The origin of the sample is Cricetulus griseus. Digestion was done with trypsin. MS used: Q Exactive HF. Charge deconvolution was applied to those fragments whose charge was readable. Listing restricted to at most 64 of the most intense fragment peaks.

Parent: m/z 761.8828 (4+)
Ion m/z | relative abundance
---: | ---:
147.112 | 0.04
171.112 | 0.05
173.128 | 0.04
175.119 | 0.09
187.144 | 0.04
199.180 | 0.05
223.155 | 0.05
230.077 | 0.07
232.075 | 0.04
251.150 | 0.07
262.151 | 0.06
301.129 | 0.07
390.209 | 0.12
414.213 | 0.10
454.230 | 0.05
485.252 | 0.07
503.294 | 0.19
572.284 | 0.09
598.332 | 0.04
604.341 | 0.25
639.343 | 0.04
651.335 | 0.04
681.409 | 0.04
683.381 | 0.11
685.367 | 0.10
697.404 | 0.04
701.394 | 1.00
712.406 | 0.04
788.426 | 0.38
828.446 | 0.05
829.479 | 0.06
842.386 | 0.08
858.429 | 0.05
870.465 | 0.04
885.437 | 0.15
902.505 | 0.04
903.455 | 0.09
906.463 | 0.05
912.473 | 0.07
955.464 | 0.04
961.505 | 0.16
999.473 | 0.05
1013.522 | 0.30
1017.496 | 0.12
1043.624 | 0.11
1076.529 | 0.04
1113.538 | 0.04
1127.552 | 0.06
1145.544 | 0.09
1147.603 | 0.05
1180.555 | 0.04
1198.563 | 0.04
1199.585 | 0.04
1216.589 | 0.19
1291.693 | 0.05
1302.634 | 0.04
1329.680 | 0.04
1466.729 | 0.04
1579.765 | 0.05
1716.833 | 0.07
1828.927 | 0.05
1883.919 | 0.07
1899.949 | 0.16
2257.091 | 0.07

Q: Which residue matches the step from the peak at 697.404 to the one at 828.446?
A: It works out to 131.042, which fits methionine (M) (residue mass 131.040).

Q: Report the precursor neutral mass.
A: With 1.00728 as the proton mass, (m/z − 1.00728) × 4 = 3043.502 Da.

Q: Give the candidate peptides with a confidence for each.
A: KPPLFNMNAMSALYHIAQNDSPTLQSR - 99%

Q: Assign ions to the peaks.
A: 701.394 -> y6; 788.426 -> y7; 1013.522 -> b9; 604.341 -> y5; 1216.589 -> y11; 503.294 -> y4; 1899.949 -> b17; 885.437 -> y8-H2O; 1017.496 -> y9; 390.209 -> y3; 683.381 -> y6-H2O; 414.213 -> int. LYH; 175.119 -> y1; 1145.544 -> y10; 903.455 -> y8; 251.150 -> int. HI; 230.077 -> int. ND; 485.252 -> int. ALYH; 301.129 -> int. YH; 2257.091 -> b20; 1883.919 -> y17-NH3; 262.151 -> y2; 858.429 -> b15(2+); 828.446 -> b7; 223.155 -> int. HI-CO; 1828.927 -> b16; 697.404 -> b6; 1466.729 -> y13; 1329.680 -> y12; 1302.634 -> b12

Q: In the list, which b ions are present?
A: b6, b7, b9, b12, b15, b16, b17 and b20.